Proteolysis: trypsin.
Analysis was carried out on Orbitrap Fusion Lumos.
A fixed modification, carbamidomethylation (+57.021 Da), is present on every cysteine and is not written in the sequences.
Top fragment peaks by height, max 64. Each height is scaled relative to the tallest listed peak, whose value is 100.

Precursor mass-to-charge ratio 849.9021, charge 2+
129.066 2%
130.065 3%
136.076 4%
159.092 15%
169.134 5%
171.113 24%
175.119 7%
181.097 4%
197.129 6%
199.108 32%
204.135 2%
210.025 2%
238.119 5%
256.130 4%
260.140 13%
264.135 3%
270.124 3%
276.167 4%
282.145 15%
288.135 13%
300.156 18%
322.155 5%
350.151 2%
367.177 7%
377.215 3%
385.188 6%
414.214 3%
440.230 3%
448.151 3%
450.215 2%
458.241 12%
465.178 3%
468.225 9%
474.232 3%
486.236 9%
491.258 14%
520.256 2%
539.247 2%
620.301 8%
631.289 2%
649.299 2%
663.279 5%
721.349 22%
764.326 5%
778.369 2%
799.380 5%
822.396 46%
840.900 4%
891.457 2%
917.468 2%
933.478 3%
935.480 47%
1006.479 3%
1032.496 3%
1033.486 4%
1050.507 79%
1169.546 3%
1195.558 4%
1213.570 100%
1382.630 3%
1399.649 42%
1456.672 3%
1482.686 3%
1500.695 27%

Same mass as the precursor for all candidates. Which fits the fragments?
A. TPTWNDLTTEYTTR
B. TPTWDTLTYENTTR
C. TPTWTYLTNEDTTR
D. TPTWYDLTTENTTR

Answer: D, TPTWYDLTTENTTR. b and y ions matched in the spectrum: 10 for A, 12 for B, 10 for C and 18 for D.

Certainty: 99%
Assigned peaks: y1 = 175.119, y2 = 276.167, y3 = 377.215, y4 = 491.258, y5 = 620.301, y6 = 721.349, y7 = 822.396, y8 = 935.480, y9 = 1050.507, y10 = 1213.570, y11 = 1399.649, y12 = 1500.695, y13^2 = 799.380, b2 = 199.108, b3 = 300.156, b4 = 486.236, b5 = 649.299, b6 = 764.326, y4-NH3 = 474.232, y8-H2O = 917.468, y9-H2O = 1032.496, y9-NH3 = 1033.486, y10-H2O = 1195.558, y11-NH3 = 1382.630, y12-H2O = 1482.686, b2-H2O = 181.097, b3-H2O = 282.145, b4-H2O = 468.225, b5-H2O = 631.289, a2 = 171.113, a4 = 458.241, precursor-H2O^2 = 840.900, TW-CO internal = 260.140, TW-H2O internal = 270.124, TW internal = 288.135, WY-CO internal = 322.155, WY internal = 350.151, PTW-H2O internal = 367.177, PTW internal = 385.188, WYD internal = 465.178, PTWYD internal = 663.279, Imm-Y = 136.076, Imm-W = 159.092